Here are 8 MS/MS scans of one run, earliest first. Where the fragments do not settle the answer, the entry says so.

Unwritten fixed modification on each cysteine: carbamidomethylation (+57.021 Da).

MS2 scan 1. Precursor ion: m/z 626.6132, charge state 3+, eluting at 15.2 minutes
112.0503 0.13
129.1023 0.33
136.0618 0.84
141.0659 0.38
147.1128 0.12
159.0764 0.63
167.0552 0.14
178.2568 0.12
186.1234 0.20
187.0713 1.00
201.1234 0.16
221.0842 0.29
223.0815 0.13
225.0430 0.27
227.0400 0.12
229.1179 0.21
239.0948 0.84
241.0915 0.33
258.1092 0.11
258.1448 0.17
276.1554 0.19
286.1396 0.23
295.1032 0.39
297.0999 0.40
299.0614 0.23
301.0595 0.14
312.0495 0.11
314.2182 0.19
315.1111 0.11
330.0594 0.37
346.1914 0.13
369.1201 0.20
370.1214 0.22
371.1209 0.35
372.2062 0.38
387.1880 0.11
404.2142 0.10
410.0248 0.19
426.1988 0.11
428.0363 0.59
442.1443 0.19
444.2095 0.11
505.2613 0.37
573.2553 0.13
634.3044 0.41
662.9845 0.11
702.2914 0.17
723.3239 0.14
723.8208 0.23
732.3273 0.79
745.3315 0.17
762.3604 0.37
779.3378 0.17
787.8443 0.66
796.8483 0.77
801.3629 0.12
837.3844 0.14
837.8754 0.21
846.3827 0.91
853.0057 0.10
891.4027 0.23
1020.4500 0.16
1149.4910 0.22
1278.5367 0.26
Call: GEVEGKEEEEQETQEK (99%)
Labelled peaks: 147.11 = y1, 276.16 = y2, 404.21 = y3, 505.26 = y4, 634.30 = y5, 762.36 = y6, 891.40 = y7, 1020.45 = y8, 1149.49 = y9, 1278.54 = y10, 732.33 = y12²⁺, 796.85 = y13²⁺, 846.38 = y14²⁺, 187.07 = b2, 286.14 = b3, 129.10 = y1-H2O, 387.19 = y3-NH3, 745.33 = y6-NH3, 723.32 = y12-H2O²⁺, 723.82 = y12-NH3²⁺, 787.84 = y13-H2O²⁺, 837.38 = y14-H2O²⁺, 837.88 = y14-NH3²⁺, 159.08 = a2, 258.14 = a3, 186.12 = int GK, 201.12 = int EV-CO, 229.12 = int EV, 258.11 = int EQ, 444.21 = int EGKE

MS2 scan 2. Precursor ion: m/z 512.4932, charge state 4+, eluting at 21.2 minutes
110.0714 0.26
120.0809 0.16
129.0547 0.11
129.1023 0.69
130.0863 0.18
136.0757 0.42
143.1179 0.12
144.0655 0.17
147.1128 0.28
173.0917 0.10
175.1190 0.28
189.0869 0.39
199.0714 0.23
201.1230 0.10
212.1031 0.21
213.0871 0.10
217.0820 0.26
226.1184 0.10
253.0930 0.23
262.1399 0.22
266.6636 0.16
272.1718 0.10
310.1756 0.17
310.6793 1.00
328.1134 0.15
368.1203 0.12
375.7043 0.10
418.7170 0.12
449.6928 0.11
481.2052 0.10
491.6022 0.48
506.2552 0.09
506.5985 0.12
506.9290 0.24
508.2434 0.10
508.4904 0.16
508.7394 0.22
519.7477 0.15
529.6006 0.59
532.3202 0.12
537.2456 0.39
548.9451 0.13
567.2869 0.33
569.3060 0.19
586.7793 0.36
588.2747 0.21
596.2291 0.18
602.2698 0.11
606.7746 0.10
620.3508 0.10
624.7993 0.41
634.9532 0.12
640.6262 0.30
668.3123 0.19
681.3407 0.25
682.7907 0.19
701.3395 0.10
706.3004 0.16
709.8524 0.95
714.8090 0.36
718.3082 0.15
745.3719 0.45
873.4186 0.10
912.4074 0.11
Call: DTEGGPAGLDSRNEDAGTKR picked at isotope +1 (90%)
Labelled peaks: 175.12 = y1, 532.32 = y5, 266.66 = y5²⁺, 567.29 = y10²⁺, 624.80 = y11²⁺, 681.34 = y12²⁺, 709.85 = y13²⁺, 745.37 = y14²⁺, 529.60 = y15³⁺, 217.08 = b2, 701.34 = y13-NH3²⁺, 199.07 = b2-H2O, 328.11 = b3-H2O, 189.09 = a2, 212.10 = int GGP, 226.12 = int GPA

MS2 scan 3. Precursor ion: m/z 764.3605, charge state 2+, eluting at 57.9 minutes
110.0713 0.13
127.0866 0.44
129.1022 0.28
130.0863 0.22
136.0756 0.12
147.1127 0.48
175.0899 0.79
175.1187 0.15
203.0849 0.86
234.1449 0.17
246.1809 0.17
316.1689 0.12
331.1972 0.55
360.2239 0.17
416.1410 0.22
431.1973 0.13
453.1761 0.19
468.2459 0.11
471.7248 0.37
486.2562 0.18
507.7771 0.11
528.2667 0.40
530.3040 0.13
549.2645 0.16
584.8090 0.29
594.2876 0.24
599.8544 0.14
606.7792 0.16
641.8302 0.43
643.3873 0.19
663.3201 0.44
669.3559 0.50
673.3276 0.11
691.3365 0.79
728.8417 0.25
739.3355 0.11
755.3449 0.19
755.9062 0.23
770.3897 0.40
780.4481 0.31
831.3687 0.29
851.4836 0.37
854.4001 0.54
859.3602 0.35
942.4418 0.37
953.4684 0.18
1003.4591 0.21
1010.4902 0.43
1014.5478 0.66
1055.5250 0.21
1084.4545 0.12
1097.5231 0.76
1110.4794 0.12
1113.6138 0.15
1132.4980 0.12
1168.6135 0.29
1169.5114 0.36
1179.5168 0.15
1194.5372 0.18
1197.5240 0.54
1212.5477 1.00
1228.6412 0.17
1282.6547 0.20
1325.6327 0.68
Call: unidentified

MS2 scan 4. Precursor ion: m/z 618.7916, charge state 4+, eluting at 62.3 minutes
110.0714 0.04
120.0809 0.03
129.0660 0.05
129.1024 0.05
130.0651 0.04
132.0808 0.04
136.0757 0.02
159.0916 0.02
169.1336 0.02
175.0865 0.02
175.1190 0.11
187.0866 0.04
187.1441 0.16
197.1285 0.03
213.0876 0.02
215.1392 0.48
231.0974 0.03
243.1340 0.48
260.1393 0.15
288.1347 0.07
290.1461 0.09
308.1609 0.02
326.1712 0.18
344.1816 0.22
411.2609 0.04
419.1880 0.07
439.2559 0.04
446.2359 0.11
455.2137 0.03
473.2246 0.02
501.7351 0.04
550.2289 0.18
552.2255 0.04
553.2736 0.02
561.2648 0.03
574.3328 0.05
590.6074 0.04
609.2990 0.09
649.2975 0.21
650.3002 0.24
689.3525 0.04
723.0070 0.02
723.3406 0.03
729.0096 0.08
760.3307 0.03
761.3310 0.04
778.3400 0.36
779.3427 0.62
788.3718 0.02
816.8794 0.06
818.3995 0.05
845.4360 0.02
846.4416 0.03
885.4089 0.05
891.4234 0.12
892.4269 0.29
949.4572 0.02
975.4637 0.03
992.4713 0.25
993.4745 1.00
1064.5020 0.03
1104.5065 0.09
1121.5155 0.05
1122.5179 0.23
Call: TWSGSIAHGPELDTW(+15.99)EDKPSSR (40%); else anything else (60%)
Labelled peaks: 175.12 = y1, 446.24 = y4, 574.33 = y5, 689.35 = y6, 818.40 = y7, 1121.52 = y9, 561.26 = y9²⁺, 788.37 = y13²⁺, 816.88 = y14²⁺, 885.41 = y15²⁺, 590.61 = y15³⁺, 729.01 = y20³⁺, 288.13 = b2, 501.74 = y8-H2O²⁺, 260.14 = a2, 110.07 = immonium H, 159.09 = immonium W

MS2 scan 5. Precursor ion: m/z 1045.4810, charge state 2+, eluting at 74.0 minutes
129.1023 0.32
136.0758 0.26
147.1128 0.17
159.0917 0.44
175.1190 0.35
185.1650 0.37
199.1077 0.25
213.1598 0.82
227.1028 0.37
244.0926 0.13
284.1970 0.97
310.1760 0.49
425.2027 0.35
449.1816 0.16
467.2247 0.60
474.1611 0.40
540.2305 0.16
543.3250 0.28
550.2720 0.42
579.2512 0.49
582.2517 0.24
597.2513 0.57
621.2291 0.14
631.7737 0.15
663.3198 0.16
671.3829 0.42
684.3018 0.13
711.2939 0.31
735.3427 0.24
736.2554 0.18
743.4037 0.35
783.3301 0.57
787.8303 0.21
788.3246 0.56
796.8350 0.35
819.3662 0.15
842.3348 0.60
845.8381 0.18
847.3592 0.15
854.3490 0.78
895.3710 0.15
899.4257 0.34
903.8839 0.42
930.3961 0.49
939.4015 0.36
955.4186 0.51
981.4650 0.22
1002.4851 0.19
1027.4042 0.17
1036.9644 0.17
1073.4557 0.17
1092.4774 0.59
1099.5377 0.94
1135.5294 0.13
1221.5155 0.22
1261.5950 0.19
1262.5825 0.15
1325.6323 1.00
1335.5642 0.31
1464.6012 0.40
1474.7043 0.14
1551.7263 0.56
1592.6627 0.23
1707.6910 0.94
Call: VLAVN(+0.98)QENEHLMEDYER (99%)
Labelled peaks: 175.12 = y1, 467.22 = y3, 582.25 = y4, 711.29 = y5, 842.33 = y6, 955.42 = y7, 1092.48 = y8, 1221.52 = y9, 1335.56 = y10, 1464.60 = y11, 1592.66 = y12, 796.84 = y12²⁺, 1707.69 = y13, 854.35 = y13²⁺, 903.88 = y14²⁺, 939.40 = y15²⁺, 213.16 = b2, 284.20 = b3, 1135.53 = b10, 787.83 = y12-H2O²⁺, 788.32 = y12-NH3²⁺, 845.84 = y13-NH3²⁺, 895.37 = y14-NH3²⁺, 930.40 = y15-H2O²⁺, 185.17 = a2, 1036.96 = prec-NH3²⁺, 244.09 = int N(+0.98)Q, 136.08 = immonium Y

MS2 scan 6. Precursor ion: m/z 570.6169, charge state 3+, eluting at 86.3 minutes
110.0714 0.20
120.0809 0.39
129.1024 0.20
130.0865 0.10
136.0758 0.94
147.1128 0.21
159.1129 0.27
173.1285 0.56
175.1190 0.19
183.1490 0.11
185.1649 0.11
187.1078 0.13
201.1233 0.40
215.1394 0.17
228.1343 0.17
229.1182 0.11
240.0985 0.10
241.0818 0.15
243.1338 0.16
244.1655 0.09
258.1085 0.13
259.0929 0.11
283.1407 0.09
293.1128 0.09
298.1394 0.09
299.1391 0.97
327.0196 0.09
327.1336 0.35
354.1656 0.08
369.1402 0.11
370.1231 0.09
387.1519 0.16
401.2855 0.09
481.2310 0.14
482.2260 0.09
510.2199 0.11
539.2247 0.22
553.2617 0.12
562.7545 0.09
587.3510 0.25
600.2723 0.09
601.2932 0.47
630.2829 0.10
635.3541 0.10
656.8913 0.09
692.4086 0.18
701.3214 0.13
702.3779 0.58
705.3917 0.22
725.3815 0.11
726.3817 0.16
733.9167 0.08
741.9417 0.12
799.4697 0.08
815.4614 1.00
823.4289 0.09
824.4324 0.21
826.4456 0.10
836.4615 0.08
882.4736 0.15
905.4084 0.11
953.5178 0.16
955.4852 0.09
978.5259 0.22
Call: SLYYEVEILSHDNK (75%); else anything else (25%)
Labelled peaks: 147.11 = y1, 600.27 = y5, 826.45 = y7, 955.49 = y8, 201.12 = b2, 129.10 = y1-H2O, 130.09 = y1-NH3, 173.13 = a2, 110.07 = immonium H, 136.08 = immonium Y

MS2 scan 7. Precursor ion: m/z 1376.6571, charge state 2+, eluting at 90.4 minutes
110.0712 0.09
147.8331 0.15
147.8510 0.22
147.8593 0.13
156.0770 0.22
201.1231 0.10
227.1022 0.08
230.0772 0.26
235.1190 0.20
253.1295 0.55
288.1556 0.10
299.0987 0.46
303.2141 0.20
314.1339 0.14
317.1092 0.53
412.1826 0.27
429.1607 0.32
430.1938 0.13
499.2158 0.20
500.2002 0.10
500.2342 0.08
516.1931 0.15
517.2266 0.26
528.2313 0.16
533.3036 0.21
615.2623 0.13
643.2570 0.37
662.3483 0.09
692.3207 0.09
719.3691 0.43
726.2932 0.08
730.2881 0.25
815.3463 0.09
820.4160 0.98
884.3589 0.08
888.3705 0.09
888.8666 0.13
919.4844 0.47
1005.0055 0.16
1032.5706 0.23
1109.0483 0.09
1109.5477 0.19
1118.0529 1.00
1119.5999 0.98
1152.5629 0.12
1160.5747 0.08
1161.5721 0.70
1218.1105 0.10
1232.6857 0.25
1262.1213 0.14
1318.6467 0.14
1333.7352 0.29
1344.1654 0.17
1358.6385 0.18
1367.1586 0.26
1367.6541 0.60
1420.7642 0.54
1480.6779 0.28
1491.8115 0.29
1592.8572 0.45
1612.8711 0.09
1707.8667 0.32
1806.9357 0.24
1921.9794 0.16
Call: DNSISPESDVDTASTISLVTGETERK picked at isotope +1 (99%)
Labelled peaks: 303.21 = y2, 533.30 = y4, 662.35 = y5, 719.37 = y6, 820.42 = y7, 919.48 = y8, 1032.57 = y9, 1119.60 = y10, 1232.69 = y11, 1333.74 = y12, 1420.76 = y13, 1491.81 = y14, 1592.86 = y15, 1707.87 = y16, 1806.94 = y17, 1921.98 = y18, 1005.01 = y19²⁺, 1118.05 = y21²⁺, 1161.57 = y22²⁺, 1218.11 = y23²⁺, 1318.65 = y25²⁺, 230.08 = b2, 317.11 = b3, 430.19 = b4, 517.23 = b5, 1109.05 = y21-H2O²⁺, 1109.55 = y21-NH3²⁺, 1152.56 = y22-H2O²⁺, 299.10 = b3-H2O, 412.18 = b4-H2O, 499.22 = b5-H2O, 500.20 = b5-NH3, 726.29 = b7-NH3, 1367.16 = prec-H2O²⁺, 1367.65 = prec-NH3²⁺, 201.12 = int SI, 227.10 = int PE, 288.16 = int SIS, 314.13 = int SPE, 429.16 = int PESD, 528.23 = int PESDV, 643.26 = int PESDVD

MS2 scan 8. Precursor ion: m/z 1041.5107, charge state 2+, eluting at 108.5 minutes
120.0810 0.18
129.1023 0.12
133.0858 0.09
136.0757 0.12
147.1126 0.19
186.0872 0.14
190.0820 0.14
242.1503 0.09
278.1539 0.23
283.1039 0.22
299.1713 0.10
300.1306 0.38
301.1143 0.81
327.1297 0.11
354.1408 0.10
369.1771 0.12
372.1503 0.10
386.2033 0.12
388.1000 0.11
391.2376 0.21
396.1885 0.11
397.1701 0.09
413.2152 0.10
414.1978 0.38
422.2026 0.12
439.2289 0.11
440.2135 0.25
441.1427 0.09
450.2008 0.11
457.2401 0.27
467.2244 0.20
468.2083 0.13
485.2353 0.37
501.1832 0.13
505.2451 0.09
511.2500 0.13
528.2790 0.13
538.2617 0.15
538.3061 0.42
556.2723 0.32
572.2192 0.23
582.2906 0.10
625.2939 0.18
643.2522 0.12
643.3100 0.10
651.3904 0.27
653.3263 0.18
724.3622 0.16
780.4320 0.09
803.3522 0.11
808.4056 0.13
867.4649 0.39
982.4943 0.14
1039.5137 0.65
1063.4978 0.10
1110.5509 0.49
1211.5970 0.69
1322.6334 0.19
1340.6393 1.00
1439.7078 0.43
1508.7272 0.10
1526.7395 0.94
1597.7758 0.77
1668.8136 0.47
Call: N(+0.98)GQLAASVETAGDSELFLMK (98%)
Labelled peaks: 147.11 = y1, 278.15 = y2, 391.24 = y3, 538.31 = y4, 651.39 = y5, 780.43 = y6, 867.46 = y7, 982.49 = y8, 1039.51 = y9, 1110.55 = y10, 1211.60 = y11, 1340.64 = y12, 1439.71 = y13, 1526.74 = y14, 1597.78 = y15, 1668.81 = y16, 301.11 = b3, 414.20 = b4, 485.24 = b5, 556.27 = b6, 643.31 = b7, 129.10 = y1-H2O, 1322.63 = y12-H2O, 1508.73 = y14-H2O, 283.10 = b3-H2O, 396.19 = b4-H2O, 397.17 = b4-NH3, 467.22 = b5-H2O, 468.21 = b5-NH3, 538.26 = b6-H2O, 625.29 = b7-H2O, 724.36 = b8-H2O, 386.20 = a4, 457.24 = a5, 528.28 = a6, 186.09 = int GQ, 242.15 = int QL, 299.17 = int GQL, 120.08 = immonium F

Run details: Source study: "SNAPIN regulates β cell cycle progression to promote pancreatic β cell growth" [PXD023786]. The specimen is from Mus musculus. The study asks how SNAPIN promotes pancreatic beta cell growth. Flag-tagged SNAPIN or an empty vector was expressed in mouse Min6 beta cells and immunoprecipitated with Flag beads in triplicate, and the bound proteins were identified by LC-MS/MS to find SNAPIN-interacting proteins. Sample conditions: strain: Min6; material: pancreatic beta cell line cells; treatment: anti-Flag pull-down; extract: Flag immunoprecipitation eluate. The digesting enzyme was trypsin. Instrument: Orbitrap Fusion Lumos (fragmentation by HCD).